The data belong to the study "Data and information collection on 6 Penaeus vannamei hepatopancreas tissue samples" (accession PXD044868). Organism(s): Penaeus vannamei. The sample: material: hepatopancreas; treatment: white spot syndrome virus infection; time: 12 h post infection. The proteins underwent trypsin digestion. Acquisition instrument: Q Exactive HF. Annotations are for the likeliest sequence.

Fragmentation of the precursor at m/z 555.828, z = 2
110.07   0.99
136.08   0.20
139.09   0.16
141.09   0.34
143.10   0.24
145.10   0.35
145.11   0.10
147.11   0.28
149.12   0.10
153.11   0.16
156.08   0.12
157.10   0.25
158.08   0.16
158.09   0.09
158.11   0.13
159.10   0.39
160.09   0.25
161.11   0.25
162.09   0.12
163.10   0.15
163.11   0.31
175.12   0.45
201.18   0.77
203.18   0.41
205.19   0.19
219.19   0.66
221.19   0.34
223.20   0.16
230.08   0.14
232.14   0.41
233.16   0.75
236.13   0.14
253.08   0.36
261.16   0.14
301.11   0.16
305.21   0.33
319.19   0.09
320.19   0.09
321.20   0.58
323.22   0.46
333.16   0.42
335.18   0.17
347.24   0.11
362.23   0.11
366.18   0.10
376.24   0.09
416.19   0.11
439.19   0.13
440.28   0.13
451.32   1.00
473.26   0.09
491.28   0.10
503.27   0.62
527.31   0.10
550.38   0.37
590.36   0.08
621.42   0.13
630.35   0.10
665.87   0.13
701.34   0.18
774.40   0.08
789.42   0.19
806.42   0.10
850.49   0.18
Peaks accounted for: 451.32 = y1 +K[iTRAQ8plex], 550.38 = y2 +V, 621.42 = y3 +A, 850.49 = y5 +DN, 261.16 = b2 +FI, 233.16 = a2
Candidate peptides:
- FIDNAVK[iTRAQ8plex] (tentative)